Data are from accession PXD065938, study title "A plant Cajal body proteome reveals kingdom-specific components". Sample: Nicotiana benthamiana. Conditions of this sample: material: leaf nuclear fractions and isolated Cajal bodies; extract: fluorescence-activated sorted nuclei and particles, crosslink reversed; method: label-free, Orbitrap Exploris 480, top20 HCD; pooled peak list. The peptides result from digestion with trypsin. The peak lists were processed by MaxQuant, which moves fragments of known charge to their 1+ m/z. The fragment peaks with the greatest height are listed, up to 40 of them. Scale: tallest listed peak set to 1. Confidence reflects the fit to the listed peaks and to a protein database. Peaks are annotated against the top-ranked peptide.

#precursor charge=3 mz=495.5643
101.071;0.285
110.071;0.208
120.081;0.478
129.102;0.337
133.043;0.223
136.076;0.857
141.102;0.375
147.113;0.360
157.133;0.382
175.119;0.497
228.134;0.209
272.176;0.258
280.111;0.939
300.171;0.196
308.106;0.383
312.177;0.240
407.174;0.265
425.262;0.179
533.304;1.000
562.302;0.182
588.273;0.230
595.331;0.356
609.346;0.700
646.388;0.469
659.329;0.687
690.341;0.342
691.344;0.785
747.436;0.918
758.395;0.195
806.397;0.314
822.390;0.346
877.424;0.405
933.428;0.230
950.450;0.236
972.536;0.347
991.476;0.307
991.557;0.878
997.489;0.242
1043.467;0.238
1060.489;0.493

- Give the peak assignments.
  101.071 is immonium Q, 110.071 is immonium H, 120.081 is immonium F, 133.043 is a1, 136.076 is immonium Y, 175.119 is y1, 280.111 is a2, 308.106 is b2, 312.177 is y2, 407.174 is b3, 425.262 is y3, 595.331 is y5-64, 659.329 is y5, 758.395 is y6-64, 822.390 is y6, 933.428 is y7-17, 950.450 is y7, 1060.489 is y8-18

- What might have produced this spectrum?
  C[Carbamidomethyl]FVQQYSM[Oxidation]IHR, 0.99